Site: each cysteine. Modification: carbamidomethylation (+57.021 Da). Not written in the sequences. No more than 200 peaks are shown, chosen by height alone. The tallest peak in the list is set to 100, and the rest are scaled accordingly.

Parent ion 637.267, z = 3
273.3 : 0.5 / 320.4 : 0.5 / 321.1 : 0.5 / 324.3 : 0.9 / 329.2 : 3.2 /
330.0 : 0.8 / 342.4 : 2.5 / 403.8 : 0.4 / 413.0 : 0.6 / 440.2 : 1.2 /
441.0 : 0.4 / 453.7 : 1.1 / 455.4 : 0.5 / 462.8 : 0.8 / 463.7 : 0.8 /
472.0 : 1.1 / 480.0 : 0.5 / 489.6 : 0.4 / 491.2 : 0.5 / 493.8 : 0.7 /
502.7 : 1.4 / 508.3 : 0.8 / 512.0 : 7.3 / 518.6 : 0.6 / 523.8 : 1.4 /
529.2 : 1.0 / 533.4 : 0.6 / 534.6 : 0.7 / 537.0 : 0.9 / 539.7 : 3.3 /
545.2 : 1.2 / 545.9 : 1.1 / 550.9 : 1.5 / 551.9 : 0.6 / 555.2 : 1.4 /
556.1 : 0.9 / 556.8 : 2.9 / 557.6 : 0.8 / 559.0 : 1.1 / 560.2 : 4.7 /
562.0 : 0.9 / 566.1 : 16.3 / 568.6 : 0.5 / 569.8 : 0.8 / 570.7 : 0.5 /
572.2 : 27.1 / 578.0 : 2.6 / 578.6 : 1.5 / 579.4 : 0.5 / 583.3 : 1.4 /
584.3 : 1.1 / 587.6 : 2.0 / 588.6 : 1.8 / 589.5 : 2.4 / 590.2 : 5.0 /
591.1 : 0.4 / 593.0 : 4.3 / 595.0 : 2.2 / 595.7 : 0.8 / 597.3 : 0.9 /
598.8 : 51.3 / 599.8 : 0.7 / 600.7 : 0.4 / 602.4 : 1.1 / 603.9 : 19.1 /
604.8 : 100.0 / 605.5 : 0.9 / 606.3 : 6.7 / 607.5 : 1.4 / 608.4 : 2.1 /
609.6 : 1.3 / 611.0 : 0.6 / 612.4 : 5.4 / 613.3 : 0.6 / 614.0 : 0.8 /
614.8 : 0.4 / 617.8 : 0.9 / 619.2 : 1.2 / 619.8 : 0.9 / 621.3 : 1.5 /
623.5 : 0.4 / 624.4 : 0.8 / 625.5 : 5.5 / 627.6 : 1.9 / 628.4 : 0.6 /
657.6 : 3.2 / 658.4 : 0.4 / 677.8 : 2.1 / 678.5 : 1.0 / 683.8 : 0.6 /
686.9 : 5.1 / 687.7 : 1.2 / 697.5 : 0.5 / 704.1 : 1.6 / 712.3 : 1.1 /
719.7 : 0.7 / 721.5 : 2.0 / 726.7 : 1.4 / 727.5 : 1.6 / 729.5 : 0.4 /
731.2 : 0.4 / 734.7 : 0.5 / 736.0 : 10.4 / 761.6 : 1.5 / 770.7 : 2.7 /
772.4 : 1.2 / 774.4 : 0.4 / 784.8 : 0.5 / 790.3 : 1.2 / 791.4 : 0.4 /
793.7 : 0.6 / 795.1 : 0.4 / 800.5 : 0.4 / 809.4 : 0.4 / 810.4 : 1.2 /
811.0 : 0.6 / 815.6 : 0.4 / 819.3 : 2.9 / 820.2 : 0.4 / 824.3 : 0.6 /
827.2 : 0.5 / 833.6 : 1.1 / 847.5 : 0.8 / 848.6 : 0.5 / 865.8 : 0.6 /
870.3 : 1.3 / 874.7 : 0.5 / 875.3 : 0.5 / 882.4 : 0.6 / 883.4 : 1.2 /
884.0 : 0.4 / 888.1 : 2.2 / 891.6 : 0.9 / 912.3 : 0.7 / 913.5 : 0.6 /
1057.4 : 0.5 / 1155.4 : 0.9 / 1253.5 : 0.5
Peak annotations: 329.2: y6++ | 512.0: y9++ | 560.2: y5 | 578.0: b11-H3PO4++ | 603.9: y11++ | 604.8: precursor-H3PO4+++ | 606.3: b6-H3PO4 | 607.5: b6-H3PO4 iso1 | 608.4: y16+++ | 736.0: y13++ | 819.3: y14++ | 888.1: b8
Top hit: SGKS(ph)PS(ph)PSPTS(ph)PGSLRK 0.45 / SGKS(ph)PS(ph)PS(ph)PTSPGSLRK 0.35 / SGKS(ph)PS(ph)PSPT(ph)SPGSLRK 0.05
The doubt is over which residue is modified.
Protein's organism: Mus musculus
Precursor neutral mass: 1908.779 Da

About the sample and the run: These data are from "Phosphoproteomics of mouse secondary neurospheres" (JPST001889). The sample was obtained from Mus musculus. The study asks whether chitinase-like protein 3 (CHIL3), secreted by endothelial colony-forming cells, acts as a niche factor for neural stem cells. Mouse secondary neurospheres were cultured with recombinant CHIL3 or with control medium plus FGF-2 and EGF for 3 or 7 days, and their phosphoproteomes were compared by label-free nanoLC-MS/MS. Sample conditions: material: secondary neurospheres (neural stem cells). Digestion protease: trypsin. Data acquired on LTQ Orbitrap. Fragment masses are of low resolution, good to about 0.5 m/z.